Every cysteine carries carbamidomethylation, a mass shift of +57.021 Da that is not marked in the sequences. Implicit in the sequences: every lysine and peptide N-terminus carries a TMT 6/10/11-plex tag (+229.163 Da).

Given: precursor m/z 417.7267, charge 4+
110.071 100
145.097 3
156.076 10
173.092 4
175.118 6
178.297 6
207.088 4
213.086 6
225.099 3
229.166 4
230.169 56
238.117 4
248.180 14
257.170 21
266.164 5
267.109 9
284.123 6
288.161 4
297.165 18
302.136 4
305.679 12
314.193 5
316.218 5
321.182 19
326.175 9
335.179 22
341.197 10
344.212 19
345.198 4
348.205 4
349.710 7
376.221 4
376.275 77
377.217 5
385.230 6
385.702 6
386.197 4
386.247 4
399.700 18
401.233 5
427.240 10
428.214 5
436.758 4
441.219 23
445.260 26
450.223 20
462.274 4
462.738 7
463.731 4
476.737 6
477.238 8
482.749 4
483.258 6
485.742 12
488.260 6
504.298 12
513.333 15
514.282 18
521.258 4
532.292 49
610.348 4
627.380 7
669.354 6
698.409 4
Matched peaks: {"y1 +K": 376.28, "y2 +H": 513.33, "y2^2": 257.17, "y3 +N": 627.38, "y3^2": 314.19, "y4 +A": 698.41, "y4^2": 349.71, "y5^2 +A": 385.23, "b1 +N": 344.21, "b2 +T": 445.26, "b3 +S": 532.29, "b4 +H": 669.35, "b4^2": 335.18, "b5^2 +E": 399.70, "b6^2 +T": 450.22, "b7^2 +A": 485.74, "b8^2 +A": 521.26, "y3-NH3": 610.35, "y3-NH3^2": 305.68, "y4-NH3^2": 341.20, "y6-NH3^2": 427.24, "b3-H2O": 514.28, "b4-H2O^2": 326.18, "b6-H2O^2": 441.22, "b7-H2O^2": 476.74, "a1": 316.22, "a3": 504.30, "int. TA-CO": 145.10, "int. TA": 173.09, "int. SH-H2O": 207.09, "int. SH": 225.10, "int. HE": 267.11, "int. ETA-H2O": 284.12, "int. ETA": 302.14, "immonium H": 110.07, "intact tag": 230.17}
What it could be:
1. NTSHETAANHK - 99%
Modified residues: only the fixed ones | Chemical formula: C64[13C]8H116N20[15N]2O23 | Error: -0.9 ppm | Share of listed intensity explained: 78% | Backbone bonds with an ion: 10 of 10

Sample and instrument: Species in the dataset: Homo sapiens and Mus musculus. Proteolysis was carried out with trypsin. Spectra were acquired by HCD fragmentation.